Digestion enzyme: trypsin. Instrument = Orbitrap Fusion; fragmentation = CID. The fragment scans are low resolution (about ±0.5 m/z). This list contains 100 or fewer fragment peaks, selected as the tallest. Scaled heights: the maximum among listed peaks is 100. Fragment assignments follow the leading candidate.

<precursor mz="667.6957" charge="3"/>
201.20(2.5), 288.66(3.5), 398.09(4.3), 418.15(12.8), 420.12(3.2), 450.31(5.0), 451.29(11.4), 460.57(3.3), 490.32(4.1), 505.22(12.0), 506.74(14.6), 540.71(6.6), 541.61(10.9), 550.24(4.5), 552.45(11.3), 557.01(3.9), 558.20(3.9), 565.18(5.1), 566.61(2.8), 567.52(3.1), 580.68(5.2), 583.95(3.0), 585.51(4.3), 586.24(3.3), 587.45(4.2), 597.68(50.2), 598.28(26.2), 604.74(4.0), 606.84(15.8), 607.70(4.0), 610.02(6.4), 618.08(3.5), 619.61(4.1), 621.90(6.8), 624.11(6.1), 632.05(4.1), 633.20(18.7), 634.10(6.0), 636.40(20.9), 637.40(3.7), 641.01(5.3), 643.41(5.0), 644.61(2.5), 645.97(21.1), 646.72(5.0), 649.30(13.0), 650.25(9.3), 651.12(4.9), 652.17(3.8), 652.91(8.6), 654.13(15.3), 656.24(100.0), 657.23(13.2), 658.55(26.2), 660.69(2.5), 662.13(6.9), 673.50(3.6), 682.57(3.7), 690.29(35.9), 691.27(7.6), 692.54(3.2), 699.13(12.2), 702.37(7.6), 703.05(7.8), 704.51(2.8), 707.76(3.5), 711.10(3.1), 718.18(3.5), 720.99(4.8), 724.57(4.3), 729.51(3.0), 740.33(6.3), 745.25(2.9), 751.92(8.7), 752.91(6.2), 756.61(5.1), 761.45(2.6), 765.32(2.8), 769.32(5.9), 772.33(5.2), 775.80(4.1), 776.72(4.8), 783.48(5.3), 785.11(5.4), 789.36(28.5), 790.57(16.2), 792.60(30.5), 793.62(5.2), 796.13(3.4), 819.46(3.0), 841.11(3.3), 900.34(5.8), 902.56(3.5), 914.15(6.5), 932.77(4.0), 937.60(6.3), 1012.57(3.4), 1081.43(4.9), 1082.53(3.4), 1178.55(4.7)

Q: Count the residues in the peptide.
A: Residues: 15.

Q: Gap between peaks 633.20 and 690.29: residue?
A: They sit 57.09 apart, and that matches glycine (G) (residue mass 57.02).

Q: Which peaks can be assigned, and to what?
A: 418.15 (y3); 505.22 (y4); 506.74 (b6²⁺); 597.68 (b8-H2O²⁺); 606.84 (b8²⁺); 633.20 (y5); 634.10 (y5+i); 656.24 (b9²⁺); 690.29 (y6); 691.27 (y6+i); 789.36 (y7); 792.60 (b12²⁺); 1012.57 (b6)

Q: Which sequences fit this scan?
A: (tmtpro)-YNFLGISIVGQSNER
How sure: near certain

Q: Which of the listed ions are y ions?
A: y3, y4, y5, y6 and y7.

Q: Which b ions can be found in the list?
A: b6, b8, b9 and b12.

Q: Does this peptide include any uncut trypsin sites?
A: It has none.